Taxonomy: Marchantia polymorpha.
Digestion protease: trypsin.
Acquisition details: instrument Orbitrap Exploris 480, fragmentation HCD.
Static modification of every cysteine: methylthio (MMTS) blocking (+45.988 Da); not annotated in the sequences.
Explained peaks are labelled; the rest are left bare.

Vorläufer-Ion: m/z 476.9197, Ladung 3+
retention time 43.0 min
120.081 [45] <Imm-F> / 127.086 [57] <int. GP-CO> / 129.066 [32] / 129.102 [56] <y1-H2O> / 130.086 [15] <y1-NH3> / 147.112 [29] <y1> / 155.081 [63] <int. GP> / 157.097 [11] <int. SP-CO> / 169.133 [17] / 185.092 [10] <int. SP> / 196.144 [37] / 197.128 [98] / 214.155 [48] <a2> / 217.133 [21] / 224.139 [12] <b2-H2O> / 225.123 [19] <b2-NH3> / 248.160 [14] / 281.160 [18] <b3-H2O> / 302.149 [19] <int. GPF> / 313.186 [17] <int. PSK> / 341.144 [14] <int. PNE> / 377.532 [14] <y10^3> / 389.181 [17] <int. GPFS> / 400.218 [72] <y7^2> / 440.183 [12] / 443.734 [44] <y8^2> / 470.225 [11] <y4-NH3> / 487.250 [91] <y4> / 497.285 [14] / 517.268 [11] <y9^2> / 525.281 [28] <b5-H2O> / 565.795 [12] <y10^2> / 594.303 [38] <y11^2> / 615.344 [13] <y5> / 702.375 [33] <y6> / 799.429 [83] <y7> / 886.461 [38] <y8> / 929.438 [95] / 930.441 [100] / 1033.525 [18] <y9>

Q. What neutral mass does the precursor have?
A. The m/z less the proton mass (1.00728), all multiplied by 3, is 1427.737 Da.

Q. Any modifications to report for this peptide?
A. The answer is no.

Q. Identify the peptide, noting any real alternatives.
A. QIGPFSPSKPNEK
Assignment confidence: 99%